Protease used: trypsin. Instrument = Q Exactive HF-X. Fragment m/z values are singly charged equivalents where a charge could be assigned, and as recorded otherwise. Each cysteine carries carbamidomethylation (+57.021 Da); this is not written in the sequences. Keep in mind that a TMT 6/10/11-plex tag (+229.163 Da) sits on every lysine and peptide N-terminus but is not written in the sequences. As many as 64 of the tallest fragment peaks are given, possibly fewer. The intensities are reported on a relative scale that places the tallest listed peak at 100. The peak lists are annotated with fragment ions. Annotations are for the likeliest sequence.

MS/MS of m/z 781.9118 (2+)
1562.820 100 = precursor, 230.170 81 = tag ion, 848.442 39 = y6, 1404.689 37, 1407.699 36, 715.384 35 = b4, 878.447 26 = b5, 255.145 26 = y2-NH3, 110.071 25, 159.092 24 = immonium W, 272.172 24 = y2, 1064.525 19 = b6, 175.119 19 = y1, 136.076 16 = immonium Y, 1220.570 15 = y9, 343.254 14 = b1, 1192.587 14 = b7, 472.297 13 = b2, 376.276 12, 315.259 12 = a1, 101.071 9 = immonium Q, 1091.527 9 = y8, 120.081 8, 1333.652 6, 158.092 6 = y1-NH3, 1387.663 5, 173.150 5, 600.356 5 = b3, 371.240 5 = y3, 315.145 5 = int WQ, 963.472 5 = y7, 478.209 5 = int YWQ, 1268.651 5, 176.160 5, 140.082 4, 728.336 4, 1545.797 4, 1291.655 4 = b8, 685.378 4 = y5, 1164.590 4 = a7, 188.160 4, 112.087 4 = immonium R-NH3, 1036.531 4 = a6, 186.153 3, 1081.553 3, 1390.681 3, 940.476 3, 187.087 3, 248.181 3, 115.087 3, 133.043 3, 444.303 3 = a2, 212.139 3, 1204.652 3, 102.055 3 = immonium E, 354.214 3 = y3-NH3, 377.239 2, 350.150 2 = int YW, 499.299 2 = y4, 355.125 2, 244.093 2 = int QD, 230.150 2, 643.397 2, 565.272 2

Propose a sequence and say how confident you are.
IEQDYWQVPR
Posterior probability: 99%

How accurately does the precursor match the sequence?
Theoretical m/z 781.9119; mass error -0.1 ppm.

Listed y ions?
y1, y2, y3, y4, y5, y6, y7, y8 and y9.